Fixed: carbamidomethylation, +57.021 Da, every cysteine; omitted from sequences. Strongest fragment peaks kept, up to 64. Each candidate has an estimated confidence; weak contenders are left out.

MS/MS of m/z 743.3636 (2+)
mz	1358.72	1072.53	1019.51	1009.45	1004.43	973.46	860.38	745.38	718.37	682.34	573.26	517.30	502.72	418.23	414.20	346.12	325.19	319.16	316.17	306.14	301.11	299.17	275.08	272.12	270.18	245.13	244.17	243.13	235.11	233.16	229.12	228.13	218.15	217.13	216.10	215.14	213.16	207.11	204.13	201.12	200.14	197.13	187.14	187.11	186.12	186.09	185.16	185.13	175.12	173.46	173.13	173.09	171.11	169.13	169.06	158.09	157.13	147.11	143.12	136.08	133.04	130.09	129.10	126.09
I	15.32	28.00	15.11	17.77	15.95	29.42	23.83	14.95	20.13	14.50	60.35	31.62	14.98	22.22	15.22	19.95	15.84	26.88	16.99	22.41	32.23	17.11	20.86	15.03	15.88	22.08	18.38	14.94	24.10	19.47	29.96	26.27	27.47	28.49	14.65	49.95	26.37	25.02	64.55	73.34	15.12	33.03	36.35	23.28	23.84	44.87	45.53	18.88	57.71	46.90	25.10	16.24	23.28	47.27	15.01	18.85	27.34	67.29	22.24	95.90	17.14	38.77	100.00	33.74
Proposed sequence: NADLVLATDPDADR (leaning, 65%); or NADIVLATDPDADR (doubtful, 35%)
Mass alone cannot separate the I and L versions.
Neutral mass: 1484.713 Da
Assignments (first sequence):
* 158.09 = a2
* 169.06 = b2-NH3
* 175.12 = y1
* 186.09 = b2
* 301.11 = b3
* 414.20 = b4
* 573.26 = y5
* 860.38 = y8
* 973.46 = y9
* 1072.53 = y10

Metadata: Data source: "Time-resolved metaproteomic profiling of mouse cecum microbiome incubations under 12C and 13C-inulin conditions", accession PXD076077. Digestion enzyme: trypsin. MS instrument: Orbitrap Fusion | fragmentation: HCD.